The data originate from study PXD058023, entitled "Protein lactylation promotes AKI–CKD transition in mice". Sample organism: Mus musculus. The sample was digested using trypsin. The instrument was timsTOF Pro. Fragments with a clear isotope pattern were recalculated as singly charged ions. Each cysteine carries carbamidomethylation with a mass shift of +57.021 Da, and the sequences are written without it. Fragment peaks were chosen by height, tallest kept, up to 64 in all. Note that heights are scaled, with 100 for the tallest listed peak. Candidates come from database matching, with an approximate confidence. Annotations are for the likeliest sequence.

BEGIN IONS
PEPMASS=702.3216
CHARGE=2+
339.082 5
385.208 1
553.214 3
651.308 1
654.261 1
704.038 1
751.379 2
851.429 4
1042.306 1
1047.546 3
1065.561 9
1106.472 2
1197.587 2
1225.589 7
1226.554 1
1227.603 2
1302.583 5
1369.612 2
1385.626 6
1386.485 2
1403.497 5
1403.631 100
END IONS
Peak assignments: 339.08 y2+ +CC, 553.21 y3+ +K[+86.0368], 654.26 y4+ +T, 1106.47 y8+, 1302.58 y10+ +PV, 385.21 b4+, 651.31 b6+ +EH, 851.43 b8+ +VT, 1065.56 b9+ +K[+86.0368], 1225.59 b10+ +C, 1047.55 b9-H2O+, 1403.63 prec+
Peptide candidates:
  TPVSEHVTK[+86.0368]CC 90%
Elemental formula: C57H94N16O21S2
Protein: Albumin (Alb, P07724)
Protein's organism: Mus musculus
Residues whose order the peaks leave open: P2-V3, E5-H6